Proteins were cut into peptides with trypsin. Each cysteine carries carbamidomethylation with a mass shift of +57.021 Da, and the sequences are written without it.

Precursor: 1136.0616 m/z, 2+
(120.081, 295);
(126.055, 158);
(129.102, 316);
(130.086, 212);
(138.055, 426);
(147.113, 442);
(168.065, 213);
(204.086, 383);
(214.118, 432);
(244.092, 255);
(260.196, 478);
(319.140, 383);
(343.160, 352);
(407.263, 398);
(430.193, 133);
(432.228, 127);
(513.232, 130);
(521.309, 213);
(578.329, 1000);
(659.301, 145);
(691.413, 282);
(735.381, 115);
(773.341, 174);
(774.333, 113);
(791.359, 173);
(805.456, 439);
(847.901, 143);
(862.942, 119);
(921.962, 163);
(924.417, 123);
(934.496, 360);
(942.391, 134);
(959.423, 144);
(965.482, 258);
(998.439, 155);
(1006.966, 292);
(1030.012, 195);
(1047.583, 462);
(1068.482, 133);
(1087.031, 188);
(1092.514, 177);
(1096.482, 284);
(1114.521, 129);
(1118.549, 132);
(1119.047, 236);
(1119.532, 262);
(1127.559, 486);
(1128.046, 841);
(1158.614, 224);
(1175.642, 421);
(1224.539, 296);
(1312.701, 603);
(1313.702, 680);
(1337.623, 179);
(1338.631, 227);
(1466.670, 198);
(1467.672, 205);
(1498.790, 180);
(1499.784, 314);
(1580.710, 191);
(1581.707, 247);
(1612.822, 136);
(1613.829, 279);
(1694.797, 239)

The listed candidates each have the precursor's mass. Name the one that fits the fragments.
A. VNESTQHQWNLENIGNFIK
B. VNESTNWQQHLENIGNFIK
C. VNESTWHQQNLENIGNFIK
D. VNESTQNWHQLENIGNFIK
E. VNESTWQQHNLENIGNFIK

The answer is VNESTQNWHQLENIGNFIK, option D. Matched b and y fragment ions: 19 for A, 18 for B, 16 for C, 24 for D and 16 for E.

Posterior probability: 99%
Fragment ions:
- y1, 147.113
- y2, 260.196
- y3, 407.263
- y4, 521.309
- y5, 578.329
- y6, 691.413
- y7, 805.456
- y8, 934.496
- y9, 1047.583
- y10, 1175.642
- y11, 1312.701
- y12, 1498.790
- y13, 1612.822
- b2, 214.118
- b3, 343.160
- b4, 430.193
- b6, 659.301
- b7, 773.341
- b8, 959.423
- b9, 1096.482
- b10, 1224.539
- b11, 1337.623
- b12, 1466.670
- b13, 1580.710
- y1-H2O, 129.102
- y1-NH3, 130.086
- y10-NH3, 1158.614
- b5-H2O, 513.232
- b8-NH3, 942.391
- b16-NH3^2, 924.417
- a9, 1068.482
- internal NE, 244.092
- internal GNF, 319.140
- imm F, 120.081
- y11+i, 1313.702
- b11+i, 1338.631
- b12+i, 1467.672
- y12+i, 1499.784
- b13+i, 1581.707